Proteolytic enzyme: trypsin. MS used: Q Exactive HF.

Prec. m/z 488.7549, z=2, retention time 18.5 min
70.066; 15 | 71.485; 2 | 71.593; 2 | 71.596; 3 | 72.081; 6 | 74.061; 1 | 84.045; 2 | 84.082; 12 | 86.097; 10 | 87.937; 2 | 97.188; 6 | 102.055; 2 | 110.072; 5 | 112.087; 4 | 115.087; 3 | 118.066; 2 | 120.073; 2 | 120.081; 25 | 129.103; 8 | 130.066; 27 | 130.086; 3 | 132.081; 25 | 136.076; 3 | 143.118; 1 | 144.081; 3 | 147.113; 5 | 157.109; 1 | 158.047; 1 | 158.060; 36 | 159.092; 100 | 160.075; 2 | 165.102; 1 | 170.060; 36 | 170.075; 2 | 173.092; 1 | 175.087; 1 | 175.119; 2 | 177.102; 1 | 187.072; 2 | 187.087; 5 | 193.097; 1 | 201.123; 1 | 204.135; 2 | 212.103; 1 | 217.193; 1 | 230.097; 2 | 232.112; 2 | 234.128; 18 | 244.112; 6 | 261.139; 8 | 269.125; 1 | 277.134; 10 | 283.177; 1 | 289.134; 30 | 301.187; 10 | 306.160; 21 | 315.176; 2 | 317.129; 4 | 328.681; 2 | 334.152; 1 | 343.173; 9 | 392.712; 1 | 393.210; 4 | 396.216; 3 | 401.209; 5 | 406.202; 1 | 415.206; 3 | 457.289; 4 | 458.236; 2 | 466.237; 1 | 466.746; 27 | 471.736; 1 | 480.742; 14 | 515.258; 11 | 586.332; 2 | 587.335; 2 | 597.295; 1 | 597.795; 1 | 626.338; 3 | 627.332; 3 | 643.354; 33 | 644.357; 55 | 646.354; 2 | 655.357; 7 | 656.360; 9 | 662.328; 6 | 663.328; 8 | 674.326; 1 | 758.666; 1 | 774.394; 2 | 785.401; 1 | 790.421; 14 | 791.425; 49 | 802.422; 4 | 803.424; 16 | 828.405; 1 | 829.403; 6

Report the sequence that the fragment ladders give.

The precursor appears at m/z 488.7549 with charge 2+; its neutral mass is 975.495 Da.

The y series is read from the C-terminus and starts from water plus a proton (19.018):
y1 147.113: +128.095 = K
y2 204.135: +57.022 = G
y3 301.187: +97.052 = P
y4 457.289: +156.102 = R
y5 586.332: +129.043 = E
y6 643.354: +57.022 = G
y7 790.421: +147.067 = F
MH+ minus the last y ion: 186.08 = W

The matched sequence, WFGERPGK, has a theoretical mass of 975.493 Da.

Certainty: 0.99
Peak annotations: immonium P at 70.066, immonium E-H2O at 84.045, immonium K-NH3 at 84.082, immonium E at 102.055, immonium R-NH3 at 112.087, immonium F at 120.081, y1-H2O at 129.103, y1-NH3 at 130.086, y1 at 147.113, immonium W at 159.092, y2 at 204.135, y3-H2O at 283.177, y3 at 301.187, a2 at 306.160, b2 at 334.152, int. GER at 343.173, y4 at 457.289, y5 at 586.332, y6 at 643.354, y7 at 790.421